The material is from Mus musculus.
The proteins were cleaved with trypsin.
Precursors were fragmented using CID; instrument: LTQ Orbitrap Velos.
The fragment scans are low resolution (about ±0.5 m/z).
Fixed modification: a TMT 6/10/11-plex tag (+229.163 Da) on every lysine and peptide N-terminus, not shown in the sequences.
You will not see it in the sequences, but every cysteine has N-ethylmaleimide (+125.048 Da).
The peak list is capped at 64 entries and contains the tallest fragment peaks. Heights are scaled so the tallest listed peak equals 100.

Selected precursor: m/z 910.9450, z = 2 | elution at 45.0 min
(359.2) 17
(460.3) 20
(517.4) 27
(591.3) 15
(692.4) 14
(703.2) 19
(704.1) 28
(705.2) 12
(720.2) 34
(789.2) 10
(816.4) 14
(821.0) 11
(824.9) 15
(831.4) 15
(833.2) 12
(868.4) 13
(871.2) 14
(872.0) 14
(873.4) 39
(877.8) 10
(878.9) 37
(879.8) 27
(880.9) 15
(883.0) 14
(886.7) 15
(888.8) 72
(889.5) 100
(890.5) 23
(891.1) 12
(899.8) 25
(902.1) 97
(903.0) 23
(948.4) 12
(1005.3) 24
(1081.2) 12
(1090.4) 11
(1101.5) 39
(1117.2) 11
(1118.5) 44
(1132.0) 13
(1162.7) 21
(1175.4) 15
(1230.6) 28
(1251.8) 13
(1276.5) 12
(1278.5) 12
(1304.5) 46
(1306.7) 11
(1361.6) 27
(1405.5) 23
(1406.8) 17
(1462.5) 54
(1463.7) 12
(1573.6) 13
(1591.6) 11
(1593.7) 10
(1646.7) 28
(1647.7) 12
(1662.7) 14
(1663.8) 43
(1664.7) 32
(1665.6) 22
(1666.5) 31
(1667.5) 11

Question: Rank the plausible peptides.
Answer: ETMECGLGETLQR (prob. 0.99)

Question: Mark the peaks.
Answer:
517.4 → y_4
703.2 → y_6
816.4 → y_7
873.4 → y_8
1101.5 → y_9
1230.6 → y_10
1361.6 → y_11
1462.5 → y_12
359.2 → b_1
460.3 → b_2
591.3 → b_3
720.2 → b_4
948.4 → b_5
1005.3 → b_6
1118.5 → b_7
1175.4 → b_8
1304.5 → b_9
1405.5 → b_10
1646.7 → b_12
692.4 → a_4
1090.4 → a_7
902.1 → prec-H2O²⁺
1647.7 → b_12 13C

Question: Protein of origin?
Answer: Biogenesis of lysosome-related organelles complex 1 subunit 5 (Bloc1s5, Q8R015), residues 94 to 106.

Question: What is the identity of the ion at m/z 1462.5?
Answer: The peak at m/z 1462.5 is assigned to y_12, which represents the last 12 residues (TMECGLGETLQR), charge 1+.

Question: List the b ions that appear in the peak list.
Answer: b1, b2, b3, b4, b5, b6, b7, b8, b9, b10 and b12.

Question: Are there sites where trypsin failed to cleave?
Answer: None present.